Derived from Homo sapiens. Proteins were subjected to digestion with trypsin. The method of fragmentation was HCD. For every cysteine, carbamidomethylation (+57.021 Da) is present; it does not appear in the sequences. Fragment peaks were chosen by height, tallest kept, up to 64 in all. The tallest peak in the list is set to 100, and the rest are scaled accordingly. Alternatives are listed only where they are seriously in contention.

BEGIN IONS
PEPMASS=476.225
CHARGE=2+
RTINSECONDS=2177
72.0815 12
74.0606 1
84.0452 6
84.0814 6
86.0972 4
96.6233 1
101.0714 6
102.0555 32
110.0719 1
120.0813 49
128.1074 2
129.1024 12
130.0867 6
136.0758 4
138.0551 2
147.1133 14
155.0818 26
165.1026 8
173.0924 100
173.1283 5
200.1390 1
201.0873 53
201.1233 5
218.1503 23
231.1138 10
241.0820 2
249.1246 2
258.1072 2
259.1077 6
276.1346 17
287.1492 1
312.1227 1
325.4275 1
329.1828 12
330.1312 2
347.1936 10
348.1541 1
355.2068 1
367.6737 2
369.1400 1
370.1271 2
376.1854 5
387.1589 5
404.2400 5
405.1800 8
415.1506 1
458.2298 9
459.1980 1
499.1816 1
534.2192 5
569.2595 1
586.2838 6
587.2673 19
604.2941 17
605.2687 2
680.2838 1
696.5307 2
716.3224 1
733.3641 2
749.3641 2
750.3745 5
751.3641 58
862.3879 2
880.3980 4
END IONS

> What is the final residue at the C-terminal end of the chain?
K, lysine.

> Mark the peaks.
147.1133 -> y1; 218.1503 -> y2; 347.1936 -> y3; 604.2941 -> y5; 751.3641 -> y6; 376.1854 -> y6++; 880.3980 -> y7; 201.0873 -> b2; 348.1541 -> b3; 129.1024 -> y1-H2O; 130.0867 -> y1-NH3; 200.1390 -> y2-H2O; 201.1233 -> y2-NH3; 329.1828 -> y3-H2O; 458.2298 -> y4-H2O; 586.2838 -> y5-H2O; 587.2673 -> y5-NH3; 367.6737 -> y6-NH3++; 862.3879 -> y7-H2O; 173.0924 -> a2; 258.1072 -> int QE; 276.1346 -> int FQ; 330.1312 -> int EEA; 405.1800 -> int EFQ; 534.2192 -> int EFQE; 84.0452 -> immonium E-H2O; 84.0814 -> immonium K-NH3; 101.0714 -> immonium Q; 102.0555 -> immonium E; 120.0813 -> immonium F

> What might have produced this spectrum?
AEFQEEAK
Estimated confidence: secure